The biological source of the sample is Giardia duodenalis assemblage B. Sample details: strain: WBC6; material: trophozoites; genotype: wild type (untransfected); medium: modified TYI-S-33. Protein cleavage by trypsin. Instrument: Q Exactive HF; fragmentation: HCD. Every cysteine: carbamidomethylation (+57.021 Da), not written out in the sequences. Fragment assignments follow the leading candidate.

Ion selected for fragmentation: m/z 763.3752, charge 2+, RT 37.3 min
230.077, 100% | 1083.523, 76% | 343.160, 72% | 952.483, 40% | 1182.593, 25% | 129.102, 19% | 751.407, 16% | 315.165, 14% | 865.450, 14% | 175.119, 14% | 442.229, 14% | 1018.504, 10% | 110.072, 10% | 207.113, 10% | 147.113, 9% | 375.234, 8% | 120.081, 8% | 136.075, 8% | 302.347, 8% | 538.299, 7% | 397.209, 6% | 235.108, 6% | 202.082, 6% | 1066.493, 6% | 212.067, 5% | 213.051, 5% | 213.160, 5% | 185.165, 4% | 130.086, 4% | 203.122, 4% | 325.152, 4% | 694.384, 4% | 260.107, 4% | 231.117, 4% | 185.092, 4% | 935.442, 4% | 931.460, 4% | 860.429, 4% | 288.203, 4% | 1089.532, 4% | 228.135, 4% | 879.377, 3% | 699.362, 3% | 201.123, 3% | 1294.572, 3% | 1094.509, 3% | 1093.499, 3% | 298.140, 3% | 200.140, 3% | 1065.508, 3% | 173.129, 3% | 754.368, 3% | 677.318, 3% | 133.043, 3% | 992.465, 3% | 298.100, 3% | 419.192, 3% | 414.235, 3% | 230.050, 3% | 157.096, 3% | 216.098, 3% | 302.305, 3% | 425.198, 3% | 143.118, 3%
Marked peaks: internal GV-CO (129.102); immonium Y (136.075); internal GV (157.096); internal SL-CO (173.129); y1 (175.119); internal LV-CO (185.165); internal NL-CO (200.140); internal SL (201.123); a2 (202.082); internal VM-CO (203.122); b2-H2O (212.067); b2-NH3 (213.051); internal LV (213.160); internal NL (228.135); b2 (230.077); internal VM (231.117); y2 (288.203); a3 (315.165); b3-H2O (325.152); b3 (343.160); y3 (375.234); a4 (414.235); b4-NH3 (425.198); b4 (442.229); y4 (538.299); y6 (694.384); y7 (751.407); precursor-NH3^2 (754.368); y8 (865.450); y9 (952.483); y10-H2O (1065.508); y10-NH3 (1066.493); y10 (1083.523); y11 (1182.593)
Sequence: DNLVMSNGGVYSLR selected as M+1, 90%
Elemental formula: C64H105N19O22S | Calculated monoisotopic mass: 1523.7402 Da | Intensity explained: 79% | Cleavages seen: 11 of 13